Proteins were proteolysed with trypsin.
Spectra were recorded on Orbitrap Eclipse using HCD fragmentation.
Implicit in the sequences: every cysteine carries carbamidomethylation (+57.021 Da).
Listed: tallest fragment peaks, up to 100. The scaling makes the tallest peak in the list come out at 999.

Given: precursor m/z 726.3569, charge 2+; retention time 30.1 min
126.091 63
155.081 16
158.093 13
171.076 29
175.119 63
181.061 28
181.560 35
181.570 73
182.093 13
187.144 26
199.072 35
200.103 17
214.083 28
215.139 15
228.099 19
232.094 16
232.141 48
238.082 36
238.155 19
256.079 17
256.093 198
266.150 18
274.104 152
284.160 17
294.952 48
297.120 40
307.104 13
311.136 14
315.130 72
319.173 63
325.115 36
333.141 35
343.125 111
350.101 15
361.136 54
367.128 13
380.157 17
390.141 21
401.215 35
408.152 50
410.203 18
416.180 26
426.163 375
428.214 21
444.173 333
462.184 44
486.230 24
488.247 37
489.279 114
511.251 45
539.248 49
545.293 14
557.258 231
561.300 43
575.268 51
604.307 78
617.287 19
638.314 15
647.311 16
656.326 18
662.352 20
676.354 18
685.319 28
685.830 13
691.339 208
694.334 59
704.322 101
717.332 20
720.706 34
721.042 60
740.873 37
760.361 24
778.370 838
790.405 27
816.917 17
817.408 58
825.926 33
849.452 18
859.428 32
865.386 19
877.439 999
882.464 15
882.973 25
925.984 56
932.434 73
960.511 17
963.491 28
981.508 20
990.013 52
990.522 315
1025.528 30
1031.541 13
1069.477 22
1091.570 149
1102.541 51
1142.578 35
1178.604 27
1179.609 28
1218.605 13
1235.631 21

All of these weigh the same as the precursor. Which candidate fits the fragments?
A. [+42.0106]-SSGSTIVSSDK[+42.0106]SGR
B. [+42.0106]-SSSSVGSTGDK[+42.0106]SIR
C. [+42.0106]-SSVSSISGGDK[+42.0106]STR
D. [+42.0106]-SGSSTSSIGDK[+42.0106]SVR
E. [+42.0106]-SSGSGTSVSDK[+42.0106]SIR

[+42.0106]-SSGSTIVSSDK[+42.0106]SGR, listed as A. Matched b and y ions per candidate: 16 for A, 3 for B, 2 for C, 7 for D and 7 for E.

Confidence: 99%
What each peak is:
m/z 175.12: y1 +R
m/z 232.14: y2 +G
m/z 319.17: y3 +S
m/z 489.28: y4 +K[+42.0106]
m/z 604.31: y5 +D
m/z 691.34: y6 +S
m/z 778.37: y7 +S
m/z 877.44: y8 +V
m/z 990.52: y9 +I
m/z 1091.57: y10 +T
m/z 1178.60: y11 +S
m/z 1235.63: y12 +G
m/z 274.10: b3 +[+42.0106]-SSG
m/z 361.14: b4 +S
m/z 462.18: b5 +T
m/z 575.27: b6 +I
m/z 158.09: y1-NH3
m/z 760.36: y7-H2O
m/z 859.43: y8-H2O
m/z 1218.61: y12-NH3
m/z 199.07: b2-H2O
m/z 256.09: b3-H2O
m/z 343.13: b4-H2O
m/z 444.17: b5-H2O
m/z 557.26: b6-H2O
m/z 656.33: b7-H2O
m/z 333.14: a4
m/z 187.14: int(TI-CO)
m/z 214.08: int(SGS-H2O)
m/z 215.14: int(TI)
m/z 232.09: int(SGS)
m/z 126.09: imm K(ac)-NH3
m/z 1179.61: y11 iso1